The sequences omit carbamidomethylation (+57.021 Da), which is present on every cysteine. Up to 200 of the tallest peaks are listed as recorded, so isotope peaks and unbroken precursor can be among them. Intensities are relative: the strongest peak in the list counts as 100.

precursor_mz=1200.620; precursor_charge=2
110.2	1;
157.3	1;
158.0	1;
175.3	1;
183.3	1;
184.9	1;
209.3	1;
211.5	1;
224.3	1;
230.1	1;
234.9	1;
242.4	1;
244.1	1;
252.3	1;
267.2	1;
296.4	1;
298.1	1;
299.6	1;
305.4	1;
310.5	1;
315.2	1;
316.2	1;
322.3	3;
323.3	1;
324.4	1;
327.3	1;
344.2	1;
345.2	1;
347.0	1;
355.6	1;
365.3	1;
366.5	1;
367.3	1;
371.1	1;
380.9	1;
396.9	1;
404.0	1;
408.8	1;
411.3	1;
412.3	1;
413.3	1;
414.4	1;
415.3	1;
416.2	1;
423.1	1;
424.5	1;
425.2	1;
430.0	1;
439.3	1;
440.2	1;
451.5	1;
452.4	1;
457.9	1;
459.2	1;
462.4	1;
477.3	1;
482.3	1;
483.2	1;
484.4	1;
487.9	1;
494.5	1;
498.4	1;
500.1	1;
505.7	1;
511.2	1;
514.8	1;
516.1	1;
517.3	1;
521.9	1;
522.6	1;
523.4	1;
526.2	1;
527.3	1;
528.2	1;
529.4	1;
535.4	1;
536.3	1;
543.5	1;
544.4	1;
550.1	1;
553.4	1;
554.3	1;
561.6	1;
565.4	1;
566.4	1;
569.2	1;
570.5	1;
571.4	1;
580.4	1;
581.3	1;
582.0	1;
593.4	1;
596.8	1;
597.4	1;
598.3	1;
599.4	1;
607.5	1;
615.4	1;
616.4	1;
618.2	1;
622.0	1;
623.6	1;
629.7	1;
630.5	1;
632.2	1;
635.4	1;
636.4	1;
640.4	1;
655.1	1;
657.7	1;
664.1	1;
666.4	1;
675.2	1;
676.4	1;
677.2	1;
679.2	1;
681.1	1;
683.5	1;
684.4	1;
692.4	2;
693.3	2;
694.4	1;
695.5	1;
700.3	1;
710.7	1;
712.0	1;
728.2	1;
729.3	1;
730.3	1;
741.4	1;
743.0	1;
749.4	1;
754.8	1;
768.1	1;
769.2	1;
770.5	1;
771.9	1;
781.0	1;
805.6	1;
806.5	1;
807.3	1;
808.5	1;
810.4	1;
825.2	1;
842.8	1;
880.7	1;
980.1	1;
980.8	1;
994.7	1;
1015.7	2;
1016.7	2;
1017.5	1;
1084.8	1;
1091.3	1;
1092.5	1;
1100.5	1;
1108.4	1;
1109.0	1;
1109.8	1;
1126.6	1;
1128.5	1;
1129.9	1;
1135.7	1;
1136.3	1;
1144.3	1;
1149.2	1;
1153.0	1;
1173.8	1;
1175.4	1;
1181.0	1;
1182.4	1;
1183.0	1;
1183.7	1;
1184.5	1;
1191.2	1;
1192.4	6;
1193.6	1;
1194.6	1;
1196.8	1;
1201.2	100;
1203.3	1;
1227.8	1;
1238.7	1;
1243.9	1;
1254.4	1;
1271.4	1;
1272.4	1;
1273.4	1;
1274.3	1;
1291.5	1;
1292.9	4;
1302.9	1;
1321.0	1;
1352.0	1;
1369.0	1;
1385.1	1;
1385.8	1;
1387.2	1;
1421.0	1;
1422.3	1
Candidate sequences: {"IANDNSLN(+0.98)HEYLPILGLAEFR": "70%", "IANDNSLNHEYLPILGLAEFR selected as M+1": "10%"}
Deamidation and a 13C precursor both add about 1 Da.
Marked peaks for the first candidate:
  110.2 Imm-H
  175.3 y1
  322.3 y2
  451.5 y3
  522.6 y4
  597.4 b6-H2O
  598.3 b6-NH3
  599.4 b6-NH3 isotope
  615.4 b6
  616.4 b6 isotope
  635.4 y5
  692.4 y6
  805.6 y7
  806.5 y7 isotope
  1015.7 y9
  1016.7 y9 isotope
  1109.0 y19++
  1385.8 b12

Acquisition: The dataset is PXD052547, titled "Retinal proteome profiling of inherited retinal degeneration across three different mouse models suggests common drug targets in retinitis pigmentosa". This one is from Mus musculus. Experimental condition: material: retina; genotype: RhoP23H/WT heterozygous; health: retinitis pigmentosa model (autosomal dominant). Digestion: trypsin. Spectra were recorded on Orbitrap Fusion Lumos using HCD fragmentation. Expect fragment mass errors of up to 0.5 m/z.